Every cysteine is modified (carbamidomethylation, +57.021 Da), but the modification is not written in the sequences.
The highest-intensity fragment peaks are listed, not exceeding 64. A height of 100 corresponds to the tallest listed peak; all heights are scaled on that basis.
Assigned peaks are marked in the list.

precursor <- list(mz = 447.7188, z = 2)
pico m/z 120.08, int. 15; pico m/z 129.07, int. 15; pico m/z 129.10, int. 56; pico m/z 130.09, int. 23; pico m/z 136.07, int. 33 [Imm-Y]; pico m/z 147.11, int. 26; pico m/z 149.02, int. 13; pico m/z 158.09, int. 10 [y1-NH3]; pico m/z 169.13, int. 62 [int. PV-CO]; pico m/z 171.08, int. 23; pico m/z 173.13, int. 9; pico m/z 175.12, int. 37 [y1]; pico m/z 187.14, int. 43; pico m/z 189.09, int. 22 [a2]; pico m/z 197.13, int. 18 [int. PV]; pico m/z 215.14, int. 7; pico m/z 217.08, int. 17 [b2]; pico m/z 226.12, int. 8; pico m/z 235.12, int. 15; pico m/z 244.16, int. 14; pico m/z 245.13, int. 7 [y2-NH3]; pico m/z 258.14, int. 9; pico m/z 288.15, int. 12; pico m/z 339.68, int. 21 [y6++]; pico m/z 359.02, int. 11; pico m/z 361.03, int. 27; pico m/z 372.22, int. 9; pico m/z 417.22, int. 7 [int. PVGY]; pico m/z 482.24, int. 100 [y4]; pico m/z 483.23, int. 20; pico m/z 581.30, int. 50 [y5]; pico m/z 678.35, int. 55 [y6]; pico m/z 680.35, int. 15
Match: TDPVGYSR 95%
PTMs: none | Matched intensity: 54% | Backbone bonds with an ion: 4 of 7 | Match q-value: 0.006 | Measured neutral mass: 893.423 Da

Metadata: Biological source: Rattus norvegicus. Peptides were generated by digestion with trypsin. Analysis was carried out on Q Exactive.